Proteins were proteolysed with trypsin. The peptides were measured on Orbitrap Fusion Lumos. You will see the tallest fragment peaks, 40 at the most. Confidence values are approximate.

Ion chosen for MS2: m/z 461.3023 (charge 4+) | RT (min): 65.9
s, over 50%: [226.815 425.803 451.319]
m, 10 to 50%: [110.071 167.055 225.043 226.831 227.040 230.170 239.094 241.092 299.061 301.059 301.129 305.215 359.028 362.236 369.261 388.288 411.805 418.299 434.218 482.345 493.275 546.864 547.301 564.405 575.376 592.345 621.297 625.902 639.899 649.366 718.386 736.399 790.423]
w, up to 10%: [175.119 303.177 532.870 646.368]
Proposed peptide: (+304.21)-K(+304.21)LLEGELK(+304.21)
Chance of being right: 0.99
Also possible: none close
Molecular formula: C66[13C]21H151N13[15N]6O22
Explained intensity: 38%
Observed mass: 1841.180 Da
Identified fragments: intact tag = 305.22, b1++ = 369.26, b2++ = 425.80, y1 = 451.32, b3++ = 482.35, b4++ = 546.86, y2 = 564.41, b5++ = 575.38, b6++ = 639.90
Looks chimeric with: (+304.21)-GMVGSVLMQR (3+), giving y1 = 175.12, y2 = 303.18, y3 = 434.22, b2 = 493.28, y4 = 547.30, b3 = 592.35, y5 = 646.37, b4 = 649.37, b5 = 736.40, y7 = 790.42